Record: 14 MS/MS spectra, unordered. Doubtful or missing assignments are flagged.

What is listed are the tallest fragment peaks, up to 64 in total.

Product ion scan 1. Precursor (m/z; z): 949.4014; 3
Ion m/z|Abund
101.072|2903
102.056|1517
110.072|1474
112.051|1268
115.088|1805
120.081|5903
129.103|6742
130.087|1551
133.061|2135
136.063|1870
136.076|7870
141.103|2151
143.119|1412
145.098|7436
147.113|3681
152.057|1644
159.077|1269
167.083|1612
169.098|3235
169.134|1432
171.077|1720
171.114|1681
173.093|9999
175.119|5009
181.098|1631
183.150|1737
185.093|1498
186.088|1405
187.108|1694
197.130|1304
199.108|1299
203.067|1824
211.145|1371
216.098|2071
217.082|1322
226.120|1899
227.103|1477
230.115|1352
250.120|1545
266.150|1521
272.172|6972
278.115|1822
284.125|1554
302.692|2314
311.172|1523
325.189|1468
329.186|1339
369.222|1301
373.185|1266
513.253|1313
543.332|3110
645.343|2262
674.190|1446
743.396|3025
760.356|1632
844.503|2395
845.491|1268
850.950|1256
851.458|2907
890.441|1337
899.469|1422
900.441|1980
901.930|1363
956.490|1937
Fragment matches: 175.12 y1 +R; 272.17 y2 +P; 266.15 y5(2+) +ATS; 645.34 y6 +N; 760.36 y7 +D; 956.49 y9 +PV; 513.25 y10-H3PO4(2+); 101.07 imm(Q); 120.08 imm(F)
Peptide: MSPLNTDSSPFQSSPM[+15.9949]S[+79.9663]PVDNATSPR
Confidence in the match: 30%
Lower-ranked matches: MSPLNTDSSPFQSS[+79.9663]PM[+15.9949]SPVDNATSPR, 15%; M[+15.9949]SPLNTDSSPFQSSPMS[+79.9663]PVDNATSPR, 10%; MSPLNTDSSPFQS[+79.9663]SPM[+15.9949]SPVDNATSPR, 5%
Same sequence; the site is what is uncertain.

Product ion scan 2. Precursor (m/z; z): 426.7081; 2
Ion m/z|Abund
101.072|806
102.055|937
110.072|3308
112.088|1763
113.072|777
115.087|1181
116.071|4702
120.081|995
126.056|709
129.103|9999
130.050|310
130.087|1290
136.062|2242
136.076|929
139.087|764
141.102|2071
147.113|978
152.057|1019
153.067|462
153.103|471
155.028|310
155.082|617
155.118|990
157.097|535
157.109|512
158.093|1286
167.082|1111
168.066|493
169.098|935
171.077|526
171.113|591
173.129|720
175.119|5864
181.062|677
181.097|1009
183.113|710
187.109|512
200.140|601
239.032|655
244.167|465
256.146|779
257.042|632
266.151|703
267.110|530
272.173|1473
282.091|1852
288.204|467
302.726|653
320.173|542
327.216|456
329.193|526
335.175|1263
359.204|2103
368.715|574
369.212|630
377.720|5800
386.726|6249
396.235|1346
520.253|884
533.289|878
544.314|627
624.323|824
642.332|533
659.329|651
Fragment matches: 175.12 y1 +R; 359.20 y3 +PS; 171.11 b2 +LG; 327.22 b3 +R; 157.11 y1-H2O; 158.09 y1-NH3; 153.10 b2-H2O; 396.24 b4-H3PO4; 377.72 parent-H3PO4(2+); 112.09 imm(R-NH3)
Peptide: LGRS[+79.9663]PSR
Confidence in the match: 85%
Elemental formula: C31H58N13O13P
Explained intensity: 24%
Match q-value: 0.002
Order not shown by the fragments: L1-G2, P5-S6

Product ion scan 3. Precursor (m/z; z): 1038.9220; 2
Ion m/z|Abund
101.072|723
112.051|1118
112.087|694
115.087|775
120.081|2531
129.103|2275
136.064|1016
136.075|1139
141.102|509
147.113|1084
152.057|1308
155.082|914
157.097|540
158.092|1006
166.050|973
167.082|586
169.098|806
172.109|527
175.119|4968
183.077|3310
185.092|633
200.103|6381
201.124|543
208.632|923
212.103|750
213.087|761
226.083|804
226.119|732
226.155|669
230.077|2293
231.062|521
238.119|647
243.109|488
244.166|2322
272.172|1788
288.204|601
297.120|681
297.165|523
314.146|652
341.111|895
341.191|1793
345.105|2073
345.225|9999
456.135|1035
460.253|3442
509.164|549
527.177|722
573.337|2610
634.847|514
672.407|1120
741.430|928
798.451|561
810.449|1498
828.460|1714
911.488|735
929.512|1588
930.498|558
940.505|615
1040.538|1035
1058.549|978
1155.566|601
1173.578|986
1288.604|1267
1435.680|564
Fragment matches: 175.12 y1 +R; 288.20 y2 +L; 345.23 y3 +G; 460.25 y4 +D; 573.34 y5 +I; 672.41 y6 +V; 200.10 b2 +AQ; 314.15 b3 +N; 158.09 y1-NH3; 741.43 y7-H3PO4; 828.46 y8-H3PO4; 929.51 y9-H3PO4; 1058.55 y10-H3PO4; 1173.58 y11-H3PO4; 1288.60 y12-H3PO4; 1435.68 y13-H3PO4; 183.08 b2-NH3; 297.12 b3-NH3; 527.18 b5-NH3; 172.11 a2; 230.08 int ND; 231.06 int DD; 243.11 int QN; 345.11 int NDD; 101.07 imm(Q); 112.09 imm(R-NH3); 120.08 imm(F)
Peptide: AQNDDFDDETSS[+79.9663]VIDGLR
Confidence in the match: 80%
Lower-ranked matches: AQNDDFDDETS[+79.9663]SVIDGLR, 15%
Same sequence; the site is what is uncertain.

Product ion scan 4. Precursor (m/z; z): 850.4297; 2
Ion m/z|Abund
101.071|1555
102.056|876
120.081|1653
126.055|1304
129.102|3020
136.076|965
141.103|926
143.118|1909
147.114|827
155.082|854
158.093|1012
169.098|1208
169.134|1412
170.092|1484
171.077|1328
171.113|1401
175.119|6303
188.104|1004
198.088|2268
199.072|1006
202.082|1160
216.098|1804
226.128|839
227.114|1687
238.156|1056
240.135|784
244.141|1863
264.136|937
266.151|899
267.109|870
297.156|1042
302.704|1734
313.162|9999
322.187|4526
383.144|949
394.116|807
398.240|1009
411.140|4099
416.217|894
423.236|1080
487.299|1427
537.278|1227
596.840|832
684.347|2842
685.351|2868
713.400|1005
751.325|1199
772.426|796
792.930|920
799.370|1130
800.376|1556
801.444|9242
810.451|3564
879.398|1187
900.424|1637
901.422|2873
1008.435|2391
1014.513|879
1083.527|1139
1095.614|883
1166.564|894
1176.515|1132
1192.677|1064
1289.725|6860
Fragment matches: 175.12 y1 +R; 487.30 y4 +ALQ; 713.40 y6 +PE; 1095.61 y10; 1192.68 y11 +P; 596.84 y11(2+); 1289.73 y12 +P; 244.14 b2 +SR; 411.14 b3 +S[+79.9663]; 158.09 y1-NH3; 226.13 b2-H2O; 227.11 b2-NH3; 313.16 b3-H3PO4; 394.12 b3-NH3; 383.14 a3; 801.44 parent-H3PO4(2+); 141.10 int AP-CO; 169.10 int AP; 101.07 imm(Q); 102.06 imm(E)
Peptide: SRS[+79.9663]PPPLTAPEALQR
Confidence in the match: 99%
Elemental formula: C70H119N22O25P
Explained intensity: 45%
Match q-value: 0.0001
Order not shown by the fragments: S1-R2, P6-A9, P10-E11, A12-Q14

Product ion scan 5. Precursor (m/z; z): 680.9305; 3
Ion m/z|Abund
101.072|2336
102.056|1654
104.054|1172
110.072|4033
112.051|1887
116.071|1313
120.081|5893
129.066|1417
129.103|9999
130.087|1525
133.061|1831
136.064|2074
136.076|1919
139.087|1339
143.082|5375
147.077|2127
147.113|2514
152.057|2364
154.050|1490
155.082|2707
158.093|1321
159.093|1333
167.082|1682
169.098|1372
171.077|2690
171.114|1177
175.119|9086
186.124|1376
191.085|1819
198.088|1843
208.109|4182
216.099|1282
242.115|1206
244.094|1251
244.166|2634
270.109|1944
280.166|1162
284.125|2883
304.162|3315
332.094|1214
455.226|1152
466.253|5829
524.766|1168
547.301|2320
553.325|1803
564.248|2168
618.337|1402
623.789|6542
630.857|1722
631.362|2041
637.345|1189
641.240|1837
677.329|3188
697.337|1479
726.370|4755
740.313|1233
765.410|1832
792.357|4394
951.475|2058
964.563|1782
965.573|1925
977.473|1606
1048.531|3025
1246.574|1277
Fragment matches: 175.12 y1 +R; 304.16 y2 +E; 564.25 y4 +ME; 677.33 y5 +L; 792.36 y6 +D; 977.47 y8 +GK; 1246.57 y11 +PGD; 623.79 y11(2+); 158.09 y1-NH3; 191.09 a2; 270.11 int PGD; 455.23 int PGDGK; 102.06 imm(E); 104.05 imm(M); 120.08 imm(F)
Peptide: SMS[+79.9663]M[+15.9949]DFPGDGKDLMEER
Confidence in the match: 50%
Lower-ranked matches: S[+79.9663]M[+15.9949]SMDFPGDGKDLMEER, 35%; SM[+15.9949]S[+79.9663]MDFPGDGKDLMEER, 15%
Same sequence; the site is what is uncertain.

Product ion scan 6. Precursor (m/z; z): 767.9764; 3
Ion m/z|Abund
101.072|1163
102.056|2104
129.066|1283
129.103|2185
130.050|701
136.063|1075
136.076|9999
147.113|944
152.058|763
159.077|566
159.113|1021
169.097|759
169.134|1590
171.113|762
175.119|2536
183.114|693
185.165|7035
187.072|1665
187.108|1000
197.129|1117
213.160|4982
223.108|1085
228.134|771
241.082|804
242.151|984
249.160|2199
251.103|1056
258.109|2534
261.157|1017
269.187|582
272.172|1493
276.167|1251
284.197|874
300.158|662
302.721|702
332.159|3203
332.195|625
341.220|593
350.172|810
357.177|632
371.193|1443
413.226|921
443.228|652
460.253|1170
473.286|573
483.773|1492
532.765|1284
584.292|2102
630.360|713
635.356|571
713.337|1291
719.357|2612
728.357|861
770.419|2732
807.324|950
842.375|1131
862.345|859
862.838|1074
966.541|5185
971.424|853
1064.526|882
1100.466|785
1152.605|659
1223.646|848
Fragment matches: 175.12 y1 +R; 276.17 y2 +T; 413.23 y3 +H; 584.29 y5 +GN; 713.34 y6 +E; 357.18 y6(2+); 842.38 y7 +E; 971.42 y8 +E; 1100.47 y9 +E; 187.11 b2 +VS; 350.17 b3 +Y; 807.32 y14-H3PO4(2+); 169.10 b2-H2O; 332.16 b3-H2O; 159.11 a2; 101.07 imm(Q); 102.06 imm(E); 136.08 imm(Y)
Peptide: VSYIQGEET[+79.9663]DEEEEGNHTR
Confidence in the match: 99%
Elemental formula: C90H137N26O43P
Explained intensity: 33%
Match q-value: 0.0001
Order not shown by the fragments: V1-S2, I4-D10, G15-N16

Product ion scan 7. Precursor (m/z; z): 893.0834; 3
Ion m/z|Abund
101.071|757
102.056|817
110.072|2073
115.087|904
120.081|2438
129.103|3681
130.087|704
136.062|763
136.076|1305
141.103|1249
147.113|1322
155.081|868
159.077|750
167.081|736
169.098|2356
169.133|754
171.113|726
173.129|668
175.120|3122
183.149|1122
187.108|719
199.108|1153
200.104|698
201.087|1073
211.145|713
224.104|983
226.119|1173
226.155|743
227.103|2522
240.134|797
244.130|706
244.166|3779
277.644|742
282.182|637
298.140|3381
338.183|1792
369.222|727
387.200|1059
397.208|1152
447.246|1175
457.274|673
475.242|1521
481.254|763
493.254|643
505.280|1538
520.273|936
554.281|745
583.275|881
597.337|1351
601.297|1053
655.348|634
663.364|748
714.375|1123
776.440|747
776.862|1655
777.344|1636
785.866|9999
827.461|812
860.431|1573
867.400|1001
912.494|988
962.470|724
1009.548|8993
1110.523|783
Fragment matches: 175.12 y1 +R; 387.20 y3 +PD; 597.34 y5 +PI; 912.49 y8 +PFA; 1009.55 y9 +P; 505.28 y9(2+); 777.34 b16(2+); 554.28 b5-H3PO4; 277.64 b5-H3PO4(2+); 785.87 b17-H3PO4(2+); 860.43 parent-H3PO4(3+); 226.12 int AGP; 282.18 int API; 120.08 imm(F)
Peptide: RGS[+79.9663]RDAGPLSAGSSSSDPPFAPIPDR
Confidence in the match: 40%
Lower-ranked matches: RGSRDAGPLS[+79.9663]AGSSSSDPPFAPIPDR, 15%; RGSRDAGPLSAGS[+79.9663]SSSDPPFAPIPDR, 10%; RGSRDAGPLSAGSSSS[+79.9663]DPPFAPIPDR, 10%
Same sequence; the site is what is uncertain.

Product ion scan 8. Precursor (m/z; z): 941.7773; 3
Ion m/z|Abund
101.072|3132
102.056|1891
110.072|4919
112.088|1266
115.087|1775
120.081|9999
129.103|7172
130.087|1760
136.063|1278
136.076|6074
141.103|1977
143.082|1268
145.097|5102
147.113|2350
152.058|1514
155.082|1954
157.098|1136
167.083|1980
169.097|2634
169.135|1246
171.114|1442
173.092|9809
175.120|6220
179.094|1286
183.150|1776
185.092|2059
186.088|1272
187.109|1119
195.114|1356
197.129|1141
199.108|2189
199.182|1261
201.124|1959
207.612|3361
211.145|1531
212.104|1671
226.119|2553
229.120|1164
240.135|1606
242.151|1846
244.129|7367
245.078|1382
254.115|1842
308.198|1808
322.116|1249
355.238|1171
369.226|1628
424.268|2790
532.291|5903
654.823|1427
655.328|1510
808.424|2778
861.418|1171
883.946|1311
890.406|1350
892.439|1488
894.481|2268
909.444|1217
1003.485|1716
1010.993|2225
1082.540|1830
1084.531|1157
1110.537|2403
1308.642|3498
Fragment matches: 175.12 y1 +R; 369.23 y3 +PP; 532.29 y4 +Y; 890.41 y7 +QDD; 1003.49 y8 +L; 1308.64 y11 +PAH; 654.82 y11(2+); 808.42 y14(2+) +PPL; 892.44 y17-NH3(2+); 120.08 b2-NH3(2+); 424.27 b4-H3PO4; 1110.54 b12-H3PO4; 186.09 int GGA; 226.12 int GAP; 308.20 int PPL; 101.07 imm(Q); 102.06 imm(E); 110.07 imm(H); 112.09 imm(R-NH3); 136.08 imm(Y); 655.33 y11(2+) isotope
Peptide: RVVS[+79.9663]PSMGEGGAPPLPAHLQDDYPPR
Confidence in the match: 85%
Lower-ranked matches: RVVSPS[+79.9663]MGEGGAPPLPAHLQDDYPPR, 5%
Same sequence; the site is what is uncertain.
Elemental formula: C120H188N35O40PS
Explained intensity: 41%
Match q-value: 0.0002
Order not shown by the fragments: R1-A12, P13-L15, P16-H18, Q20-D22

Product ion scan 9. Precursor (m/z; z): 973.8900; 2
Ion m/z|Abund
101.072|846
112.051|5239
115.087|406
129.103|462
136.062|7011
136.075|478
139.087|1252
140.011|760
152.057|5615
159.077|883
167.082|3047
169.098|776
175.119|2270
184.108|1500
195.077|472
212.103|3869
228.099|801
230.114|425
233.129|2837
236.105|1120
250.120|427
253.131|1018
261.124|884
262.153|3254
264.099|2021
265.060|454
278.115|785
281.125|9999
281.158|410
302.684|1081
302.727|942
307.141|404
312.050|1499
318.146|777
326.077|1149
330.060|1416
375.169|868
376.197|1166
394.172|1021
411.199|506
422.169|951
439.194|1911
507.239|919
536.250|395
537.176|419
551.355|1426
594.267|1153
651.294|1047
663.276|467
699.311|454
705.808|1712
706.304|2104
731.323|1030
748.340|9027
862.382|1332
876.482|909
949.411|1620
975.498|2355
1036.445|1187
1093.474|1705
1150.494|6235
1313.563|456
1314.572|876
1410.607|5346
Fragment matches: 175.12 y1 +R; 262.15 y2 +S; 376.20 y3 +N; 507.24 y4 +M; 594.27 y5 +S; 651.29 y6 +G; 748.34 y7 +P; 862.38 y8 +N; 949.41 y9 +S; 1036.45 y10 +S; 1093.47 y11 +G; 1150.49 y12 +G; 1313.56 y13 +Y; 1410.61 y14 +P; 705.81 y14(2+); 159.08 b2 +SA; 326.08 b3 +S[+79.9663]; 537.18 b5 +PN; 731.32 y7-NH3; 228.10 b3-H3PO4; 439.19 b5-H3PO4; 536.25 b6-H3PO4; 699.31 b7-H3PO4; 278.12 int YGG; 318.15 int PYG; 375.17 int NPY; 136.08 imm(Y); 706.30 y14(2+) isotope
Peptide: SAS[+79.9663]PNPYGGSSNPGSMNSR
Confidence in the match: 98%
Elemental formula: C74H116N25O33PS
Explained intensity: 44%
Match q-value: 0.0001
Order not shown by the fragments: S1-A2, P4-N5

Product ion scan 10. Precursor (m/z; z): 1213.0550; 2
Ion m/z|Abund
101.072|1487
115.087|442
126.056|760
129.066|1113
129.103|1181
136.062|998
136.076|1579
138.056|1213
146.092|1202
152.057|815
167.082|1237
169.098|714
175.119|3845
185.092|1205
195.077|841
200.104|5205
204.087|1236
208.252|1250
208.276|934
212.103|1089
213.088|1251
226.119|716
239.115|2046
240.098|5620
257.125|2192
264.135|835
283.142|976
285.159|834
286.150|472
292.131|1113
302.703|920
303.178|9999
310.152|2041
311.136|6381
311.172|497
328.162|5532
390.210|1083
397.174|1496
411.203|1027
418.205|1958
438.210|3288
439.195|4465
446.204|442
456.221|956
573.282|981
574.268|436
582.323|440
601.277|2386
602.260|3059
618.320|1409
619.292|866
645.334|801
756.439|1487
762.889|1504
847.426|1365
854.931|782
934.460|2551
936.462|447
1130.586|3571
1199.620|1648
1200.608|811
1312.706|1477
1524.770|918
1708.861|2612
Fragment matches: 175.12 y1 +R; 303.18 y2 +Q; 418.21 y3 +D; 618.32 y5 +SI; 847.43 y7 +TQ; 934.46 y8 +S; 1130.59 y10 +PV; 257.13 b2 +QQ; 328.16 b3 +A; 456.22 b4 +Q; 286.15 y2-NH3; 1524.77 y14-H3PO4; 762.89 y14-H3PO4(2+); 1708.86 y16-H3PO4; 854.93 y16-H3PO4(2+); 936.46 y17-H3PO4(2+); 239.12 b2-H2O; 240.10 b2-NH3; 310.15 b3-H2O; 311.14 b3-NH3; 438.21 b4-H2O; 439.20 b4-NH3; 601.28 b5-H2O; 602.26 b5-NH3; 101.07 a1; 167.08 int PS-H2O; 185.09 int PS; 200.10 int QA; 213.09 int PD; 264.14 int QY-CO; 292.13 int QY; 397.17 int PSPD; 136.08 imm(Y)
Peptide: QQAQYPSPDIS[+79.9663]PVSTQSIDQR
Confidence in the match: 99%
Elemental formula: C99H158N29O40P
Explained intensity: 74%
Order not shown by the fragments: Y5-S11, P12-V13, T15-Q16, S17-I18

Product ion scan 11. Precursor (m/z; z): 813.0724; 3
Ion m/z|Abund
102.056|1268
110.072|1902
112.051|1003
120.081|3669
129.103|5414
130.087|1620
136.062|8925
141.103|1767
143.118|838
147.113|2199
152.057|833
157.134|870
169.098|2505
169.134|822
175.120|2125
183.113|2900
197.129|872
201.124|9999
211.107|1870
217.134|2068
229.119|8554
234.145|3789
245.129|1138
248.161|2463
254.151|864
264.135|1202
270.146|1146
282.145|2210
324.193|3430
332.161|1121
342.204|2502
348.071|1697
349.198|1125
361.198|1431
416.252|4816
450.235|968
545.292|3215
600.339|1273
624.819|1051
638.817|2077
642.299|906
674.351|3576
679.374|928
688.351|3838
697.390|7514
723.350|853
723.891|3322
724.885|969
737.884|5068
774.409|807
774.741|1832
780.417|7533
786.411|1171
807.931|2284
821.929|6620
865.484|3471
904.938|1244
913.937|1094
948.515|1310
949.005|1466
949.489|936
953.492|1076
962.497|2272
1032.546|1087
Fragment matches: 147.11 y1 +K; 248.16 y2 +T; 416.25 y4 +PA; 600.34 y6 +PS; 697.39 y7 +P; 349.20 y7(2+); 865.48 y9 +PA; 129.10 y1-H2O; 130.09 y1-NH3; 679.37 y7-H2O; 638.82 b13-H3PO4(2+); 688.35 b14-H3PO4(2+); 737.88 b15-H3PO4(2+); 786.41 b16-H3PO4(2+); 821.93 b17-H3PO4(2+); 962.50 b20-H3PO4(2+); 780.42 parent-H3PO4(3+); 264.14 int PPS-H2O; 270.15 int PAT; 282.15 int PPS; 450.24 int PAPPS; 102.06 imm(E)
Peptide: AGSRERPS[+79.9663]PPAGMVVPAPPSPATK
Confidence in the match: 80%
Lower-ranked matches: AGS[+79.9663]RERPSPPAGMVVPAPPSPATK, 10%
Same sequence; the site is what is uncertain.

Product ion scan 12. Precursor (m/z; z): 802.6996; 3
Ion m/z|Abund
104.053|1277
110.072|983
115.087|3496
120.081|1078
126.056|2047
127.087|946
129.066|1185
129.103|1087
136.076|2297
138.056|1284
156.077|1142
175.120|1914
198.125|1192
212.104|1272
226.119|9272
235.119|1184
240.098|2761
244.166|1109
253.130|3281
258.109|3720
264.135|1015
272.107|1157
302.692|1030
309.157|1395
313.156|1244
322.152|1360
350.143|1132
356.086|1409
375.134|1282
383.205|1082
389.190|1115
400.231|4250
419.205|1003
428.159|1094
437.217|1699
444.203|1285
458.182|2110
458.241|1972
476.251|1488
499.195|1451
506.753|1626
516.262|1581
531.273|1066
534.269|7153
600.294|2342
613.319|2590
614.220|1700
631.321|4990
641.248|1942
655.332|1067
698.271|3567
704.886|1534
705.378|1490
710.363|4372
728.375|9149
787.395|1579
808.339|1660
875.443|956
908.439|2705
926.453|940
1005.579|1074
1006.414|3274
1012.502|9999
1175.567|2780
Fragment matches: 175.12 y1 +R; 400.23 y3 +PQ; 531.27 y4 +M; 787.40 y6 +QQ; 1012.50 y8 +PQ; 506.75 y8(2+); 1175.57 y9 +Y; 641.25 b5; 698.27 b6 +G; 1006.41 b9 +PPN; 383.21 y3-NH3; 444.20 b4-H3PO4; 600.29 b6-H3PO4; 908.44 b9-H3PO4; 309.16 int PPN; 437.22 int PNPQ; 534.27 int PPNPQ; 104.05 imm(M); 136.08 imm(Y)
Peptide: RSS[+79.9663]MVGPPNPQYPQQQMPQR
Confidence in the match: 50%
Lower-ranked matches: RS[+79.9663]SMVGPPNPQYPQQQMPQR, 50%
Same sequence; the site is what is uncertain.

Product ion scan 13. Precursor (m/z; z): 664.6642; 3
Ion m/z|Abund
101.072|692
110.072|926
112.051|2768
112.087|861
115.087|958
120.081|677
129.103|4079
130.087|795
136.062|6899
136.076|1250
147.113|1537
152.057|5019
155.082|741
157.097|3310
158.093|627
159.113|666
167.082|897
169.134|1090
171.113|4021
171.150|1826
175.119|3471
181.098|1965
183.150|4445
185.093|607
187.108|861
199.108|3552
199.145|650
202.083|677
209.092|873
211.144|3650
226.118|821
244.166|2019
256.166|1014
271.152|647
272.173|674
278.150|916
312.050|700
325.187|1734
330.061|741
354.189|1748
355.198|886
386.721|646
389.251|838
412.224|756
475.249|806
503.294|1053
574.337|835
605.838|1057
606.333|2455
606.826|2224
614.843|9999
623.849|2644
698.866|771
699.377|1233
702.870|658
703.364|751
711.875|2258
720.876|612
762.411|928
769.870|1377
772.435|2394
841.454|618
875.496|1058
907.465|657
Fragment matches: 147.11 y1 +K; 389.25 y4 +GGK; 503.29 y5 +N; 574.34 y6 +A; 772.44 y8 +PT; 386.72 y8(2+); 769.87 y15(2+); 157.10 b2 +VG; 256.17 b3 +V; 130.09 y1-NH3; 841.45 y9-H3PO4; 720.88 y15-H3PO4(2+); 129.10 a2
Peptide: VGVPTPINSSTS[+79.9663]PTANGGKK
Confidence in the match: 65%
Lower-ranked matches: VGVPTPINSS[+79.9663]TSPTANGGKK, 10%; VGVPTPINS[+79.9663]STSPTANGGKK, 10%; VGVPTPINSST[+79.9663]SPTANGGKK, 5%
Same sequence; the site is what is uncertain.

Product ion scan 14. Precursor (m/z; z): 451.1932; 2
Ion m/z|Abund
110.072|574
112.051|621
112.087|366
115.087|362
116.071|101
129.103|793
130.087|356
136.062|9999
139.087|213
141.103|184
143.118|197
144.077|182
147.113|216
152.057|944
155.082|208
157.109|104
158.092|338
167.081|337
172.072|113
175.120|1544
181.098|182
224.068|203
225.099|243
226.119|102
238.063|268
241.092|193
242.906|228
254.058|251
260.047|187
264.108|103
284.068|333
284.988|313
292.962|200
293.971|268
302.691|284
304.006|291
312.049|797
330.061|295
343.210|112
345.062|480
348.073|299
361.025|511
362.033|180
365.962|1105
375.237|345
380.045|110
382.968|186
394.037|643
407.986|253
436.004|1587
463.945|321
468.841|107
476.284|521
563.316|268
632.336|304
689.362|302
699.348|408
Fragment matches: 175.12 y1 +R; 375.24 y3 +SL; 476.28 y4 +T; 563.32 y5 +S; 172.07 b2 +NG; 157.11 y1-H2O; 158.09 y1-NH3; 632.34 y6-H3PO4; 689.36 y7-H3PO4; 241.09 b3-H3PO4; 144.08 a2; 112.09 imm(R-NH3)
Peptide: NGS[+79.9663]STSLR
Confidence in the match: 50%
Lower-ranked matches: NGS[+79.9663]STSIR, 40%
These differ only by I and L, which have the same mass.

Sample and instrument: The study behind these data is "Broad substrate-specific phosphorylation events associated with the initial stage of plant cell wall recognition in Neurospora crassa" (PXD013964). Sample source (organism): Neurospora crassa. Digestion was done with trypsin. The spectra were recorded on Q Exactive.